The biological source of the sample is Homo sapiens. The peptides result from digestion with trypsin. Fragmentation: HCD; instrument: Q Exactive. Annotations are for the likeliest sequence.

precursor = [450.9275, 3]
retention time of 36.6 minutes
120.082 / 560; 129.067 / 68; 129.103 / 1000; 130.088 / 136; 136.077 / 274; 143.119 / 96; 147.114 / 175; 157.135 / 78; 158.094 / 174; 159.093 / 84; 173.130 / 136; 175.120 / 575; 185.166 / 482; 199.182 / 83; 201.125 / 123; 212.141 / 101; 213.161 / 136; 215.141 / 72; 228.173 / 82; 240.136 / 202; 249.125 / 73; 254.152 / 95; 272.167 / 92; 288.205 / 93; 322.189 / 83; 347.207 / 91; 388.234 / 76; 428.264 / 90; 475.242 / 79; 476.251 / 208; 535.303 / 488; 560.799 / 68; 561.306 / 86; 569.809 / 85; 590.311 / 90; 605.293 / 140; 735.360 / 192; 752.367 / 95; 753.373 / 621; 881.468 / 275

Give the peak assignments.
immonium F at 120.082 | y1-NH3 at 158.094 | immonium W at 159.093 | internal TV-CO at 173.130 | y1 at 175.120 | a2 at 185.166 | internal TV at 201.125 | b2 at 213.161 | internal VK at 228.173 | y3 at 388.234 | y4 at 535.303 | y9-H2O(2+) at 560.799 | y9-H2O(2+) 13C at 561.306 | y9(2+) at 569.809 | y5 at 753.373 | y6 at 881.468

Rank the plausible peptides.
VLGTVKW(+31.99)FNVR - fairly high